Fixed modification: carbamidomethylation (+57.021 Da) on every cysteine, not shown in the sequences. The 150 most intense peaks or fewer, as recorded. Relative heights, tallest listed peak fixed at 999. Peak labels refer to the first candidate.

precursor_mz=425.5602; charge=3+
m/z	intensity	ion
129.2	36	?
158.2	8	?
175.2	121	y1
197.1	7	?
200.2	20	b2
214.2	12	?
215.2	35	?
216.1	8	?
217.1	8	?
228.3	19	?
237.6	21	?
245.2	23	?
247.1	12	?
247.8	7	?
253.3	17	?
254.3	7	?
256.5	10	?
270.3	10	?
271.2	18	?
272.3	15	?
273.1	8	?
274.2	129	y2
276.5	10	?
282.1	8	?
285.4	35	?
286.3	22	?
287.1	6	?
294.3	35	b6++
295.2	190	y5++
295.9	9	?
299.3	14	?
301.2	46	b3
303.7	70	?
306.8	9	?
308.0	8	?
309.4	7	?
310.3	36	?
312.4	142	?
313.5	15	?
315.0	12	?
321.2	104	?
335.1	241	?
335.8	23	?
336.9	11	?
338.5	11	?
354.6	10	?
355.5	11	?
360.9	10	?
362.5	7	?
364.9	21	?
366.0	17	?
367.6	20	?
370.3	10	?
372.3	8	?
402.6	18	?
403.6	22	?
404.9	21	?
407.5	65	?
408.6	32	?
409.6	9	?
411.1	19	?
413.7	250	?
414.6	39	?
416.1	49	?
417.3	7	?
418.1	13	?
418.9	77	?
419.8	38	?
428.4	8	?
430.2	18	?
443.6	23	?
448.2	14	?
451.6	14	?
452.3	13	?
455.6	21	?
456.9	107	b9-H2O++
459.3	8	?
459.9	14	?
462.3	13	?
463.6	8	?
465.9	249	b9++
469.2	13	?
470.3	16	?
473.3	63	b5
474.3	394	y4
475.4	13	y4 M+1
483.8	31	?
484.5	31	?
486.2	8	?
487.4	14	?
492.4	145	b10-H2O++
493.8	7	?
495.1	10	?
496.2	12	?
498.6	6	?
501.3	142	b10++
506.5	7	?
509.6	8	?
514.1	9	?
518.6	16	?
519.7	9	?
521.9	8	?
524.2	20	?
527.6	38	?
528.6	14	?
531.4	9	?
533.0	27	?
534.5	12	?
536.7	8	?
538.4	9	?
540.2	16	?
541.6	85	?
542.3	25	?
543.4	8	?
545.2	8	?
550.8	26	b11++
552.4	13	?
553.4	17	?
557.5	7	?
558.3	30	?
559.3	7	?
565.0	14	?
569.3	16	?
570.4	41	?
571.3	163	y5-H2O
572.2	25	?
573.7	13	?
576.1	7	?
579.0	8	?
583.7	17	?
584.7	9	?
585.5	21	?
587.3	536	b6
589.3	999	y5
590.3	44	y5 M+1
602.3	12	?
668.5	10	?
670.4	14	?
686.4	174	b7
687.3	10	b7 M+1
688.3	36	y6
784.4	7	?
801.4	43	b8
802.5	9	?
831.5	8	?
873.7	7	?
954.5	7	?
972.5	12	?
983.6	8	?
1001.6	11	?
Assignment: KATATNVDEAVR
Confidence in the match: near certain, 99%
PTMs: none
Calculated monoisotopic mass: 1273.6626 Da
Precursor mass error: -3.0 ppm
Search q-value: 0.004
Measured neutral mass: 1273.659 Da
Termini: one end was not made by the enzyme

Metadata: Sample species: Arabidopsis thaliana. The sample: material: recombinant phototropin2 protein. The enzyme used for digestion was trypsin. Data acquired on LTQ Orbitrap. MS2 resolution: low (0.5 m/z tolerance).